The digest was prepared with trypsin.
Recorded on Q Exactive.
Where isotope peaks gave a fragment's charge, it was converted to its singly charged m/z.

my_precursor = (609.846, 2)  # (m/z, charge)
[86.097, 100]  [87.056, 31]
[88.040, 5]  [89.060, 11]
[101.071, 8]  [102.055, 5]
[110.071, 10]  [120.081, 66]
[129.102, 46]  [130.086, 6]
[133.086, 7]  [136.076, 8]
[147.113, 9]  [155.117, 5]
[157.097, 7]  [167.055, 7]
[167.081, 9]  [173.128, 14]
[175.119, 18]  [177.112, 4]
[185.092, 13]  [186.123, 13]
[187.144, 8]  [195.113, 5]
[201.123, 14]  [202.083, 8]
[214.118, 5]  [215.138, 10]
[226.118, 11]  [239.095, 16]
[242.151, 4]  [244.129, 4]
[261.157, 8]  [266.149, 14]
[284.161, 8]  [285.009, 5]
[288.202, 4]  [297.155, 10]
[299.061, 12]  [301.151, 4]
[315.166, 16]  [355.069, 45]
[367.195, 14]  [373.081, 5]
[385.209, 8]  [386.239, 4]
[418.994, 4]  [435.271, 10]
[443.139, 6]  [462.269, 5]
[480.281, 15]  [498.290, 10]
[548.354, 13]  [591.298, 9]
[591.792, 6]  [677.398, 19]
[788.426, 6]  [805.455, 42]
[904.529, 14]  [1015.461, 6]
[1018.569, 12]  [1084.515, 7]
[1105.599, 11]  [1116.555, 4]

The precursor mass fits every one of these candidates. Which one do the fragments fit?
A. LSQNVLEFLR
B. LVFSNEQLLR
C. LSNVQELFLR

Choice C (LSNVQELFLR). Matched fragment ions of the b and y series: 7 for A, 3 for B and 11 for C.

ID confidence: firm
Fragment ions:
175.119  y1 +R
288.202  y2 +L
435.271  y3 +F
548.354  y4 +L
677.398  y5 +E
805.455  y6 +Q
904.529  y7 +V
1018.569  y8 +N
1105.599  y9 +S
201.123  b2 +LS
315.166  b3 +N
788.426  y6-NH3
297.155  b3-H2O
173.128  a2
186.123  int NV-CO
202.083  int SN
214.118  int NV
261.157  int LF
301.151  int SNV
86.097  Imm-L/I
87.056  Imm-N
101.071  Imm-Q
102.055  Imm-E
120.081  Imm-F